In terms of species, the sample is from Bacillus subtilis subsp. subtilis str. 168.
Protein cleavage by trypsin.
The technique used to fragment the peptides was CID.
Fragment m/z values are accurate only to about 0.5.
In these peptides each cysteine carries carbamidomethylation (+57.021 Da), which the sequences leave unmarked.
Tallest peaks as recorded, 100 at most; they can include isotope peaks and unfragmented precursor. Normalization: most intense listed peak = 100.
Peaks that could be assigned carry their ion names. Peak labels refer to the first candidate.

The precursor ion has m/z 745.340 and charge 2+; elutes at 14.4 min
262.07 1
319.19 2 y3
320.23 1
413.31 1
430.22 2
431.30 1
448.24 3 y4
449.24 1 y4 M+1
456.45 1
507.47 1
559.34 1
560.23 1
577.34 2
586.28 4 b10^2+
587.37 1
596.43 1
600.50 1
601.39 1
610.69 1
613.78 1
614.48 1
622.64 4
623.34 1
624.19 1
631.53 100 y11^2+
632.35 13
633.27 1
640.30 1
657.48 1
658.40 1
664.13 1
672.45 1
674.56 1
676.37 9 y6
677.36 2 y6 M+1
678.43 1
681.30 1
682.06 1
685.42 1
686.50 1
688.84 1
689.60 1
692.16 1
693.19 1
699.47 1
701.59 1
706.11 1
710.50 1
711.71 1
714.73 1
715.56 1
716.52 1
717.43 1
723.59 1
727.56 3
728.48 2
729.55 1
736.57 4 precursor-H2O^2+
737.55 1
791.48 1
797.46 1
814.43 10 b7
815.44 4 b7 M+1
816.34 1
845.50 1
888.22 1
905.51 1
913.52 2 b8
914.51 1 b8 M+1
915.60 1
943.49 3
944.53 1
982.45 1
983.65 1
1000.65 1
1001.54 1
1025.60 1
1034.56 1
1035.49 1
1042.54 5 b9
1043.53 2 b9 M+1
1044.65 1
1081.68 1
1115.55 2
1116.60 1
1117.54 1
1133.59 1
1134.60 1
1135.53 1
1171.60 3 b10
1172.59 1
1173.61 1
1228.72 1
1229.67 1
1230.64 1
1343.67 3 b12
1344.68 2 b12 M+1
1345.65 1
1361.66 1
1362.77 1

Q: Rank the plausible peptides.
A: {"IDARENDVEEGDK": "99%"}